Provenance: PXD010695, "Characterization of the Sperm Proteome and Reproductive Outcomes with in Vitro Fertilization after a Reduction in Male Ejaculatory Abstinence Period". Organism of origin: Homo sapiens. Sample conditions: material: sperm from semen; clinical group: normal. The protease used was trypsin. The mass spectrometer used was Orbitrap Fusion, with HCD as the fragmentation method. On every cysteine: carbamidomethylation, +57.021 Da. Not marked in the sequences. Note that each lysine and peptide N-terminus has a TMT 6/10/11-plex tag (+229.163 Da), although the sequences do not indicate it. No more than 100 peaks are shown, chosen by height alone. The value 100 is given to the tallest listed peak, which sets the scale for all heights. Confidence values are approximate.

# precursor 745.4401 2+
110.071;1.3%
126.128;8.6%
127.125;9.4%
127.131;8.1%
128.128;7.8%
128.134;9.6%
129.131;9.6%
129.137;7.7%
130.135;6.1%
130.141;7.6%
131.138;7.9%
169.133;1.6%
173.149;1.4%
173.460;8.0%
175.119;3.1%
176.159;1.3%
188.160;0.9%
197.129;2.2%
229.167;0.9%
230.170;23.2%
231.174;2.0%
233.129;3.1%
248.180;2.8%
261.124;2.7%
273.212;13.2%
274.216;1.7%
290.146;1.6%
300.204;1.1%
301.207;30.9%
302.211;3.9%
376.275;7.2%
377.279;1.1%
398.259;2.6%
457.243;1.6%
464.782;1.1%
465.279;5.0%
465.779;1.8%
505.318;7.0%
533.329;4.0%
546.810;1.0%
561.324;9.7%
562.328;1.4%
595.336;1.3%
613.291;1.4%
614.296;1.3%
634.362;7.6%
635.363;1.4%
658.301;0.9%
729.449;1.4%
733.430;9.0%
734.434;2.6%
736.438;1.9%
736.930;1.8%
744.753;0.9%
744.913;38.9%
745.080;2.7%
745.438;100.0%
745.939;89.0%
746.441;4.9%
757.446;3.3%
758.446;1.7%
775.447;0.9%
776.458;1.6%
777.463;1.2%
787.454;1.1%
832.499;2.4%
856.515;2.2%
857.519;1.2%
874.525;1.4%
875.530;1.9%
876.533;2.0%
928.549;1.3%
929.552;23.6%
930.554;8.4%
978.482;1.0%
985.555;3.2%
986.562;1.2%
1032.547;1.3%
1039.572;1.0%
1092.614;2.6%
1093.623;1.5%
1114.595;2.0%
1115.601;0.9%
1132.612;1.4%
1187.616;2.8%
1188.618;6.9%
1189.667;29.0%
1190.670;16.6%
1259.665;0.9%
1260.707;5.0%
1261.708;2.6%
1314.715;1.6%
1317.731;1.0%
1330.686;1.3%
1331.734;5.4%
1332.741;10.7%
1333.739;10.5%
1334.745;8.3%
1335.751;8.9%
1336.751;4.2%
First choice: APYPVVEEK
Match confidence: 99%
Modifications: only the fixed ones | Formula: C64[13C]8H114N12[15N]2O19 | Mass error: +4.2 ppm | Share of listed intensity explained: 77% | Bond coverage: 8 of 8 | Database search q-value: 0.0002 | Protein's organism: Homo sapiens | Neutral mass: 1488.866 Da
Peak annotations: reporter (126.13), reporter (127.13), reporter (127.13), reporter (128.13), reporter (128.13), reporter (129.13), reporter (129.14), reporter (130.14), reporter (130.14), reporter (131.14), internal PV-CO (169.13), internal PV (197.13), whole tag (230.17), whole tag isotope (231.17), internal PY-CO (233.13), internal PY (261.12), a1 (273.21), a1 isotope (274.22), b1 (301.21), b1 isotope (302.21), y1 (376.28), y1 isotope (377.28), b2 (398.26), internal PYPV (457.24), y6++ (465.28), y6++ isotope (465.78), y2 (505.32), a3 (533.33), y7++ (546.81), b3 (561.32), b3 isotope (562.33), y8++ (595.34), y3 (634.36), y3 isotope (635.36), a5 (729.45), y4 (733.43), y4 isotope (734.43), precursor-H2O++ (736.44), precursor-NH3++ (736.93), precursor++ (745.44), precursor++ isotope (745.94), precursor++ 2nd isotope (746.44), b5 (757.45), b5 isotope (758.45), y5 (832.50), b6 (856.52), b6 isotope (857.52), y6 (929.55), y6 isotope (930.55), b7 (985.56), b7 isotope (986.56), y7 (1092.61), y7 isotope (1093.62), b8 (1114.60), b8 isotope (1115.60), y8 (1189.67), y8 isotope (1190.67)